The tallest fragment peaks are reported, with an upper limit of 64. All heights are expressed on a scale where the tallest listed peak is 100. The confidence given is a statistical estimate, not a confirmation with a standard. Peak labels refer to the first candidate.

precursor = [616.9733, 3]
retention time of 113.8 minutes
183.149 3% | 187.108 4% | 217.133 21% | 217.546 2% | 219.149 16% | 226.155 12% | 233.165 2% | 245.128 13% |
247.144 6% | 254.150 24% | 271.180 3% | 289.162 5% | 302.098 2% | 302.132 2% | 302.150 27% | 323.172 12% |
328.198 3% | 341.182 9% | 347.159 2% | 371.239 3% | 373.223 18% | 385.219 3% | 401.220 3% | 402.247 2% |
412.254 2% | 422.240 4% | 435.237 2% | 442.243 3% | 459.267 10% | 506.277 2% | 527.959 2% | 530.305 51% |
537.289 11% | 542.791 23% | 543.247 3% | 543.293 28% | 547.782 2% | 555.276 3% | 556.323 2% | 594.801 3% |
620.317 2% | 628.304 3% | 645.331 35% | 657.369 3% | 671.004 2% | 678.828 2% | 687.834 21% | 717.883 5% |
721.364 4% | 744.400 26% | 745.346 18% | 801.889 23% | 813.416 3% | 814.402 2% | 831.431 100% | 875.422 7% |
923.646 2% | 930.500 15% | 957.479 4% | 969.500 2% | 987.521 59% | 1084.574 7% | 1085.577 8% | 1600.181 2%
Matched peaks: 289.162 [y2] | 537.289 [y9^2+] | 594.801 [y10^2+] | 687.834 [y12^2+] | 745.346 [y13^2+] | 801.889 [y14^2+] | 247.144 [b2] | 875.422 [b8] | 435.237 [y7-H2O^2+] | 957.479 [y8-NH3] | 678.828 [y12-H2O^2+] | 219.149 [a2]
What it could be:
  VFLDGEDVSEAIRENR (strong)
PTMs: none; Calculated monoisotopic mass: 1847.9014 Da; Cleavages seen: 7 of 15; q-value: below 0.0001; From protein: Cytidylate kinase (cmk, Q8KFN6); Location: 83-98; Taxon: Chlorobaculum tepidum; Order taken from the database: V1-F2, G5-E6, S9-E14, N15-R16

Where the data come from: Sample organism: Chlorobaculum tepidum TLS. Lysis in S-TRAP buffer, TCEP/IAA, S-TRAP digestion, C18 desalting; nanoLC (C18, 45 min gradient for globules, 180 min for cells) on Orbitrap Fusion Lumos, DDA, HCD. Conditions of this sample: material: whole cell lysate; time: 40 hours post incubation. Enzymatic digestion was performed using trypsin. Fragmented using HCD.